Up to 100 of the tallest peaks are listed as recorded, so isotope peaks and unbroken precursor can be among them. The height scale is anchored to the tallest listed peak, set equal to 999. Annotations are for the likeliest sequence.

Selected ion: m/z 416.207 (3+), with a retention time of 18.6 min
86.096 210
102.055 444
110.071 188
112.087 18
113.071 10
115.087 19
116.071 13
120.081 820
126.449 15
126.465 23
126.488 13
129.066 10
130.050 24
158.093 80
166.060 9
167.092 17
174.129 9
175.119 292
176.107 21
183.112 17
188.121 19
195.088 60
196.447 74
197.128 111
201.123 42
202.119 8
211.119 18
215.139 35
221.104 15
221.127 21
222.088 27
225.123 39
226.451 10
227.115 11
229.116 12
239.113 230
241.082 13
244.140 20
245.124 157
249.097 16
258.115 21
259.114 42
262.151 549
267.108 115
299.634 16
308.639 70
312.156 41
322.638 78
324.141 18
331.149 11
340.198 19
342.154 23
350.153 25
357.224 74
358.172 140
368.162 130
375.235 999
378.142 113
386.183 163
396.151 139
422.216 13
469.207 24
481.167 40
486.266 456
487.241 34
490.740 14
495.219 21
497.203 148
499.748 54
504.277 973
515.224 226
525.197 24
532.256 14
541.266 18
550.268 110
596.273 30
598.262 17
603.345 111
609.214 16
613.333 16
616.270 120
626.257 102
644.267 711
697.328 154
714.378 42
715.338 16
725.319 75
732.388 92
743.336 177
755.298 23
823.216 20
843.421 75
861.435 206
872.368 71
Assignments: 86.096 [L/I immonium], 102.055 [E immonium], 110.071 [H immonium], 112.087 [R-NH3 immonium], 120.081 [F immonium], 158.093 [y1-NH3+], 175.119 [y1+], 183.112 [internal LS-H2O], 188.121 [y3++], 201.123 [internal LS], 211.119 [internal TH-CO], 221.104 [internal TH-H2O], 221.127 [a2+], 229.116 [internal EV], 239.113 [internal TH], 244.140 [y2-H2O+], 245.124 [y2-NH3+], 249.097 [internal HE-H2O], 258.115 [b4++], 262.151 [y2+], 267.108 [internal HE], 322.638 [b5++], 357.224 [y3-H2O+], 375.235 [y3+], 378.142 [internal HEE-H2O], 386.183 [b3+], 396.151 [internal HEE], 422.216 [y7-H2O++], 486.266 [y4-H2O+], 490.740 [y8-H2O++], 495.219 [internal HEEV], 497.203 [internal THEE], 499.748 [y8++], 504.277 [y4+], 515.224 [b4+], 541.266 [y9-H2O++], 550.268 [y9++], 603.345 [y5+], 616.270 [a5+], 626.257 [b5-H2O+], 644.267 [b5+], 714.378 [y6-H2O+], 715.338 [a6+], 725.319 [b6-H2O+], 732.388 [y6+], 743.336 [b6+], 843.421 [y7-H2O+], 861.435 [y7+]
Likeliest peptide: FTHEEVELSR
Confidence: confident, 99%
Elemental formula: C54H83N15O19 | Intensity explained: 84% | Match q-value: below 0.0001 | Protein: WW domain-containing protein (SMACR_12886, A0A8S8ZYV8) | Location: 1842-1851 | Measured neutral mass: 1245.599 Da | Residues the ladder does not order: none

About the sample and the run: The biological material was derived from Sordaria macrospora. Experimental condition: strain: R19027 (wild type); genotype: wild type; genome: PRJNA391581; material: mycelium; time: 7 days; medium: BMM liquid medium; method: trypsin digestion, pH 8. Proteolysis was carried out with trypsin.